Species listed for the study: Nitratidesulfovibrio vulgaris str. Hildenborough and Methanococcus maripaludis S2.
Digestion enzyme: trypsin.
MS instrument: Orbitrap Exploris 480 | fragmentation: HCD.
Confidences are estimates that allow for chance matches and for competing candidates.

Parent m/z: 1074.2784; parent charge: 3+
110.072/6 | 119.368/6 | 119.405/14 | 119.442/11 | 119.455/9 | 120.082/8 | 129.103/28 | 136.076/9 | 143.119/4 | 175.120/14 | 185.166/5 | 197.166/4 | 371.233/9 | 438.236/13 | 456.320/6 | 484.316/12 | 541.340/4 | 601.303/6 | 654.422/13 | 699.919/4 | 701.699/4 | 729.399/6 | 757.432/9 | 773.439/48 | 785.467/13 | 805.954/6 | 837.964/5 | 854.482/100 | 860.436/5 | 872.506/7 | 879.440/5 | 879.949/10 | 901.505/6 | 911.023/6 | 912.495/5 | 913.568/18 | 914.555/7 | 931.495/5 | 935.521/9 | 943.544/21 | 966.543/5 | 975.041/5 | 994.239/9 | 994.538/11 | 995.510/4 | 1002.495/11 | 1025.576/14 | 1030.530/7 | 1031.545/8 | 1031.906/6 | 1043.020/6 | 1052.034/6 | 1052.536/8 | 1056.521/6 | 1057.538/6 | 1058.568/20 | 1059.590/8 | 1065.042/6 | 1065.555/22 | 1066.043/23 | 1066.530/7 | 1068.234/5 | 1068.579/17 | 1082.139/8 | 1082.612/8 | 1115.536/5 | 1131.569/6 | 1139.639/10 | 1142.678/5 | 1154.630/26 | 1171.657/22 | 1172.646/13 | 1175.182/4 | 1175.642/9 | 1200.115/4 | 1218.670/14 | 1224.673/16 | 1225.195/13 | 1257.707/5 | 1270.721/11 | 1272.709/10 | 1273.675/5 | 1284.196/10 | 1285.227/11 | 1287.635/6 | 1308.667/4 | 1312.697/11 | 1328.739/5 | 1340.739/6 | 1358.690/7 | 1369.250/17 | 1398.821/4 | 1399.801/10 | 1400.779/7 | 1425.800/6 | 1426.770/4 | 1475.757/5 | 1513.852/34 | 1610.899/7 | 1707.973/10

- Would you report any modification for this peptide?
  Nope.

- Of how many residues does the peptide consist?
  Length: 29 residues.

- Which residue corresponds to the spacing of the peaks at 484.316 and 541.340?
  Taking the difference yields 57.024, in agreement with glycine (G), residue mass 57.021.

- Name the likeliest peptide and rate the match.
  KLEIGLMKPFDQLPPDKVLDAVPVVTAMR [almost certain]

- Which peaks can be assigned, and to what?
  854.482 = b15^2, 773.439 = y7, 1513.852 = b13, 1154.630 = y21^2, 1171.657 = y11, 943.544 = y9, 1058.568 = y10, 913.568 = b8, 1369.250 = y25^2, 1068.579 = precursor-NH3^3, 1224.673 = b22^2, 1025.576 = b18^2, 1218.670 = y22^2, 175.120 = y1, 654.422 = b6, 785.467 = b7, 438.236 = internal PPDK, 484.316 = b4, 1270.721 = y12, 1707.973 = b15, 1139.639 = b20^2, 1272.709 = b11, 1284.196 = y23^2, 371.233 = b3, 757.432 = b13^2, 120.082 = imm F, 1082.139 = b19^2, 1610.899 = b14, 872.506 = y8, 1400.779 = b12, 805.954 = b14^2, 1425.800 = y26^2, 1340.739 = y24^2, 456.320 = a4, 601.303 = internal PFDQL, 911.023 = y17^2, 966.543 = y18-NH3^2, 975.041 = y18^2, 541.340 = b5, 1398.821 = y13, 699.919 = y13^2

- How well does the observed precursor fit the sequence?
  Referenced to the computed m/z of 1074.2661, the error is +11.5 ppm.

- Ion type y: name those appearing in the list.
  y1, y7, y8, y9, y10, y11, y12, y13, y17, y18, y21, y22, y23, y24, y25 and y26.